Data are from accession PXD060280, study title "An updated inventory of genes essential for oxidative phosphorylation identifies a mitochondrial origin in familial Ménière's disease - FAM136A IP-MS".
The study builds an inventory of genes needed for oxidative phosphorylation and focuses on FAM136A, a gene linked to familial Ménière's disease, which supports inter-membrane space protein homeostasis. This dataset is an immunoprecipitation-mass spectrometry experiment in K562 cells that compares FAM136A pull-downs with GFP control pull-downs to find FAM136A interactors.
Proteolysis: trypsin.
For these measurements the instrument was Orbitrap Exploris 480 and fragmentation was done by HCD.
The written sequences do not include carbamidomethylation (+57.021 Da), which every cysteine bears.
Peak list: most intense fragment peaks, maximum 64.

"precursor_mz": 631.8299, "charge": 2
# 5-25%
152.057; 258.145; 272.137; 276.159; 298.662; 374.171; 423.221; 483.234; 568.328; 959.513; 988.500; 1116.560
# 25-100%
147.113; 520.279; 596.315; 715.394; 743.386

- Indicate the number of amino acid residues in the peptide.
  10 residues.

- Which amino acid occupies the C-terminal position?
  Lysine [K].

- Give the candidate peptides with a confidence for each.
  1. RDPNLFPFEK 99%

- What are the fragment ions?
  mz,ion
147.113,y1
258.145,y2-H2O
272.137,b2
276.159,y2
298.662,b5^2
374.171,internal PFE
423.221,y3
483.234,b4
520.279,y4
596.315,b5
715.394,a6
743.386,b6
1116.560,b9

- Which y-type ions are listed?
  y1, y2, y3 and y4.

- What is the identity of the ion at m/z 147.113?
  m/z 147.113 represents y1, namely the last residue (K), charge 1+.

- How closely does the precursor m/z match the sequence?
  The theoretical value, m/z 631.8300, yields a relative error of -0.2 ppm.

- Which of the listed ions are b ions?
  b2, b4, b5, b6 and b9.